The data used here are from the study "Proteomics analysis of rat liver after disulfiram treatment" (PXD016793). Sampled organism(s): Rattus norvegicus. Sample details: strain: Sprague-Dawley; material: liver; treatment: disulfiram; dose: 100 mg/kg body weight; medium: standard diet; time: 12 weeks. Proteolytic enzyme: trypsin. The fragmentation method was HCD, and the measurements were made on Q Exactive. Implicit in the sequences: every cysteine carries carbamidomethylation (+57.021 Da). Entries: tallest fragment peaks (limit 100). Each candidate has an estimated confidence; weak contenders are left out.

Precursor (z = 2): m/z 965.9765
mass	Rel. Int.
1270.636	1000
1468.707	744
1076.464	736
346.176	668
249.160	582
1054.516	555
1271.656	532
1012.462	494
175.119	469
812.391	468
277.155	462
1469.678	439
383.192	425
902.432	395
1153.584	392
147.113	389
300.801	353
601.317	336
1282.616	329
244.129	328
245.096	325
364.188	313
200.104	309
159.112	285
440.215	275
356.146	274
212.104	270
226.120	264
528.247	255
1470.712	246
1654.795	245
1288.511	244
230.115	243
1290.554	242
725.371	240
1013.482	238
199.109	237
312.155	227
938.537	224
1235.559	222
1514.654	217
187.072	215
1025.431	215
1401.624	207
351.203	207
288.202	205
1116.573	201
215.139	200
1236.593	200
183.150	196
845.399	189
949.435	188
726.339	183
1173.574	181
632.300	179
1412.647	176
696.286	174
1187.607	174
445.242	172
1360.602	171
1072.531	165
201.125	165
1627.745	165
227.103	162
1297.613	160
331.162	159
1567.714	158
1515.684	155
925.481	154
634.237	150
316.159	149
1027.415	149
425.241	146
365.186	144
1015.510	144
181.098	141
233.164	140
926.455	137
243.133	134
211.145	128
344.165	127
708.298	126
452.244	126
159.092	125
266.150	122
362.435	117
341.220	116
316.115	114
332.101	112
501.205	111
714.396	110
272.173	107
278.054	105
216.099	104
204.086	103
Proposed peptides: {"LYSVGEEVEISCLTGFK": "confident"}
Modified residues: only the fixed ones
Chemical formula: C86H135N19O29S
Monoisotopic mass: 1929.9394 Da
Precursor mass error: -0.5 ppm
Bond coverage: 12 of 16
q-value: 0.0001
From protein: Complement component C6 (C6, Q811M5)
Protein's organism: Rattus norvegicus
Residues the ladder does not order: L1-Y2, G5-E6, C12-L13, G15-F16
Peaks accounted for: {"y(1)": 147.113, "int SVG-H2O": 226.120, "int SVG": 244.129, "a(2)": 249.160, "b(2)": 277.155, "int GEE": 316.115, "b(3)-H2O": 346.176, "y(3)": 351.203, "b(3)": 364.188, "b(4)-H2O": 445.242, "y(4)": 452.244, "y(6)": 725.371, "y(13)-NH3++": 726.339, "y(7)": 812.391, "y(8)": 925.481, "y(9)": 1054.516, "y(10)": 1153.584, "y(11)": 1282.616, "y(13)": 1468.707, "y(15)": 1654.795}